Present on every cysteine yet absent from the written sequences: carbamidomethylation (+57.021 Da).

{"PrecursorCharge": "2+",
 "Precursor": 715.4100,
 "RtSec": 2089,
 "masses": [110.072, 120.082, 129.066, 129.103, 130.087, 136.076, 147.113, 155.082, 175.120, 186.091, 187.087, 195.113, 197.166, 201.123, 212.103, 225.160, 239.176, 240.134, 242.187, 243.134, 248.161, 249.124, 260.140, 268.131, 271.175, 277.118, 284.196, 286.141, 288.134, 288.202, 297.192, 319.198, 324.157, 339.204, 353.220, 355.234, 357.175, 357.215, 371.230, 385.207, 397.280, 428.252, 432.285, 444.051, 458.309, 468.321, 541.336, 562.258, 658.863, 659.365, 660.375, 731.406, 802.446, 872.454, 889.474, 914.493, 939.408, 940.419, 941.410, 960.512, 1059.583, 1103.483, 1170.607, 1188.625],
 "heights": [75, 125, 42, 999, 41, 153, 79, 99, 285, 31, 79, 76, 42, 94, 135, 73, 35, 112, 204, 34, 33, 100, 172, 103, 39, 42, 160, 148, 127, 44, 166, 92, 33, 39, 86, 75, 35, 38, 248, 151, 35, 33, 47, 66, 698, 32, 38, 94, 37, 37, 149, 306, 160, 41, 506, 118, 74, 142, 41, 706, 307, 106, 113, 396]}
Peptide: LKEVASAASDGLLR 90%
Modifications: none
Monoisotopic mass: 1428.7936 Da
Precursor mass error: +8.3 ppm
Share of listed intensity explained: 54%
Neutral mass: 1428.805 Da
Labelled peaks: 960.512 y10, 458.309 y4, 889.474 y9, 1188.625 y12, 1059.583 y11, 731.406 y7, 175.120 y1, 371.230 b3, 242.187 b2, 802.446 y8, 284.196 internal GLL, 660.375 y6, 286.141 internal DGL, 1170.607 y12-18, 353.220 b3-18, 225.160 b2-17, 288.202 y2, 872.454 y9-17, 339.204 internal KEV-18, 271.175 y2-17, 541.336 b5, 357.215 internal KEV, 659.365 y13^2+i, 658.863 y13^2, 428.252 internal KEVA

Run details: The sample comes from Homo sapiens. Fragmentation | HCD.